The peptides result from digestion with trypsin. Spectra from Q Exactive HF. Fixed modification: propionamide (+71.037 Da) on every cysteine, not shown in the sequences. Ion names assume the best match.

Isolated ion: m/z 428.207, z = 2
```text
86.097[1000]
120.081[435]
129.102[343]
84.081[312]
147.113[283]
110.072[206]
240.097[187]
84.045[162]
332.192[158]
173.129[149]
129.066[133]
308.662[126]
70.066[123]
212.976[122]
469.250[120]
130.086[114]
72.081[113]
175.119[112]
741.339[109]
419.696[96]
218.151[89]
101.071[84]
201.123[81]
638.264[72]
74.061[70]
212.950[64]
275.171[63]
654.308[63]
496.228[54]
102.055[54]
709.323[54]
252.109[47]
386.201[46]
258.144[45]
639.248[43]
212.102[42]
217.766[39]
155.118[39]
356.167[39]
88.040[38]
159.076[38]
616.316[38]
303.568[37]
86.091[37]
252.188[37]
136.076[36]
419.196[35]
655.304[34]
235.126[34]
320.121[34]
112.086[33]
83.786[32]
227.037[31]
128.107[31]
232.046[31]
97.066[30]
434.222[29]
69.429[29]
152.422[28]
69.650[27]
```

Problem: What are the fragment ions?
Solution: 84.045 a1, 84.081 Imm-K-NH3, 101.071 Imm-Q, 110.072 Imm-H, 120.081 Imm-F, 129.102 y1-H2O, 130.086 y1-NH3, 147.113 y1, 201.123 y2-NH3, 212.102 a2, 218.151 y2, 235.126 y4²⁺, 240.097 b2, 308.662 y5²⁺, 332.192 y3, 419.196 precursor-H2O²⁺, 419.696 precursor-NH3²⁺, 469.250 y4, 616.316 y5, 638.264 b5

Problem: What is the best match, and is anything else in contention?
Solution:
1) (-17.03)-QQFHNAK | 99%